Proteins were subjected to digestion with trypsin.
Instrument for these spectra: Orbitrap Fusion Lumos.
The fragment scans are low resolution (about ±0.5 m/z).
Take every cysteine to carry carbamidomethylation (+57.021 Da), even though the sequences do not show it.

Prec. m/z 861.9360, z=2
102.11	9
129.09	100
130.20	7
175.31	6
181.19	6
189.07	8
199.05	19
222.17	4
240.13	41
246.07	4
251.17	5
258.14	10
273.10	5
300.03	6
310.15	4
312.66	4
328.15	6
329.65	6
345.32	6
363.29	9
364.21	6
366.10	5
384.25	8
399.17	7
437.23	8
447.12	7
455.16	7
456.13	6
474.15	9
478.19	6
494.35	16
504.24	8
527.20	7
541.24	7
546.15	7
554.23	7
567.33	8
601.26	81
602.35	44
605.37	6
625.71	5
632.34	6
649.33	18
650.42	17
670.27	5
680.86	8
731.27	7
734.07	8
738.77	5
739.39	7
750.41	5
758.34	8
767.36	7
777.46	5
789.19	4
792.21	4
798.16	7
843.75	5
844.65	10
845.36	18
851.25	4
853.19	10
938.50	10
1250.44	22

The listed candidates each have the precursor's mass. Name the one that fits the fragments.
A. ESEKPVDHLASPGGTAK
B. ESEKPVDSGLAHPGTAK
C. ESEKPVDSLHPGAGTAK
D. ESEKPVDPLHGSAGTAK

C (ESEKPVDSLHPGAGTAK). Matched b and y fragment ions: 7 for A, 8 for B, 11 for C and 8 for D.

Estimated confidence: secure, 99%
Peak assignments: 102.11 [a1] | 129.09 [y1-18] | 189.07 [a2] | 199.05 [b2-18] | 328.15 [b3-18] | 447.12 [y5] | 474.15 [b4] | 504.24 [y6] | 527.20 [y11^2] | 554.23 [b5-17] | 601.26 [y7] | 670.27 [b6] | 767.36 [b7-18] | 853.19 [precursor-18^2] | 938.50 [y10]